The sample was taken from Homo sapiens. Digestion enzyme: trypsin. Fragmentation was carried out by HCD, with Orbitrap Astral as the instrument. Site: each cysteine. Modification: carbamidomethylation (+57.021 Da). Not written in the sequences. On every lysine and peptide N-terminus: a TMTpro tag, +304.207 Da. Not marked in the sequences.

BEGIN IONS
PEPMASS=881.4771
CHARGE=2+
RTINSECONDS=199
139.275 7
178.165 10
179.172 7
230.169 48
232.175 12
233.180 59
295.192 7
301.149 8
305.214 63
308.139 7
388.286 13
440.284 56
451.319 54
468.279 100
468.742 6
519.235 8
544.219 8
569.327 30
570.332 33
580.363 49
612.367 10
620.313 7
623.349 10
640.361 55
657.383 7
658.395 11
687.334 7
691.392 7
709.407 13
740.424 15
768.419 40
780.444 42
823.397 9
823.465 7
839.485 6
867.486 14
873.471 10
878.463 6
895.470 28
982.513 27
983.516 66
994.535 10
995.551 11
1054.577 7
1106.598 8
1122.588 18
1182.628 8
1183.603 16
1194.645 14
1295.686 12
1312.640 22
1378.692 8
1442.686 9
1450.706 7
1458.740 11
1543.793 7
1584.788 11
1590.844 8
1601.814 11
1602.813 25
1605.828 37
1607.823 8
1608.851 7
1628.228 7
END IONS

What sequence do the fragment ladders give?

The precursor at m/z 881.4771 with charge 2+ has a neutral mass of 1760.940 Da.

Starting from water plus a proton (19.018), the y series reads from the C-terminus:
y1 451.319: +432.301 = K(+304.21)
y2 580.363: +129.044 = E
y3 709.407: +129.044 = E
y4 780.444: +71.037 = A
y5 895.470: +115.026 = D
y6 994.535: +99.065 = V
y7 1122.588: +128.053 = Q
Subtracting the last y ion from MH+: 639.36 = residues left unassigned

b series, reading in from the N-terminus, initial value a proton (1.007):
b1 468.279: +467.272 = Y with the terminal +304.21
b2 569.327: +101.048 = T
b3 640.361: +71.034 = A
b4 768.419: +128.058 = Q
b5 867.486: +99.067 = V
b6 982.513: +115.027 = D

The peptide YTAQVDAEEK is the match, with a theoretical mass of 1760.944 Da.

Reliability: 0.99
Explained peaks: internal TAQ at 301.149; cleaved tag at 305.214; a1 at 440.284; y1 at 451.319; b1 at 468.279; b2 at 569.327; y2 at 580.363; a3 at 612.367; b3 at 640.361; y3-18 at 691.392; y3 at 709.407; a4 at 740.424; b4 at 768.419; y4 at 780.444; b5 at 867.486; y5 at 895.470; b6 at 982.513; y6 at 994.535; y7 at 1122.588